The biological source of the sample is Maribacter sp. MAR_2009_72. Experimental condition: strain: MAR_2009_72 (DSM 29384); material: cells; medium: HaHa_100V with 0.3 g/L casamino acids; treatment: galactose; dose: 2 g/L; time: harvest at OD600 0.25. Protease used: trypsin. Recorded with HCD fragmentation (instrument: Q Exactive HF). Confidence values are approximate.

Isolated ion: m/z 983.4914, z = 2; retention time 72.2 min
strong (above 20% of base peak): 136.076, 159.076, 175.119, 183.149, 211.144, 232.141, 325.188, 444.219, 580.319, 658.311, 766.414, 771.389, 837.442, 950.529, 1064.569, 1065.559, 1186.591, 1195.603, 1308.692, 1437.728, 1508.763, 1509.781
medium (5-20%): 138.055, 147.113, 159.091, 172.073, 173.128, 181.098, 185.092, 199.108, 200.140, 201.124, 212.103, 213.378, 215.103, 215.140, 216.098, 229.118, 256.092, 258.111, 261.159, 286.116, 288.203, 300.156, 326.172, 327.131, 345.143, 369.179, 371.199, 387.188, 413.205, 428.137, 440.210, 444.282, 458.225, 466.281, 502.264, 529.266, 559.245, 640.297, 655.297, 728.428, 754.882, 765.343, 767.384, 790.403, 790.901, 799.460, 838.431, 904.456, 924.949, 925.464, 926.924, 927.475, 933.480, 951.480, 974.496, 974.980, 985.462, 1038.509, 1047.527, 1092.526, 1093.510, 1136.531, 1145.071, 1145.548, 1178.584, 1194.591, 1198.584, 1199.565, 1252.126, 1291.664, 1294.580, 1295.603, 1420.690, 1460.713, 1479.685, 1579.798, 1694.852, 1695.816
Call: SALDAAELMNIAWNYKR
Confidence: probable, 90%
Also possible: none close
Modified residues: none
Intensity explained: 52%
Bonds covered: 14 of 16
Precursor neutral mass: 1964.968 Da
Residues the ladder does not order: S1-A2, Y15-K16
Annotation:
y1 175.12
y3 466.28
y4 580.32
y5 766.41
y6 837.44
y7 950.53
y8 1064.57
y9 1195.60
y10 1308.69
y11 1437.73
y12 1508.76
y12^2+ 754.88
y13 1579.80
y13^2+ 790.40
y14 1694.85
y15^2+ 904.46
b2 159.08
b4 387.19
b5 458.23
b6 529.27
b7 658.31
b8 771.39
y7-NH3 933.48
y8-NH3 1047.53
y9-NH3 1178.58
y10-NH3 1291.66
y11-NH3 1420.69
b4-H2O 369.18
b5-H2O 440.21
b7-H2O 640.30
p-H2O^2+ 974.50
p-NH3^2+ 974.98
internal-LD-CO 201.12
internal-LD 229.12
internal-DAA 258.11
internal-ALD 300.16
imm Y 136.08
imm W 159.09
y13^2+ isotope 790.90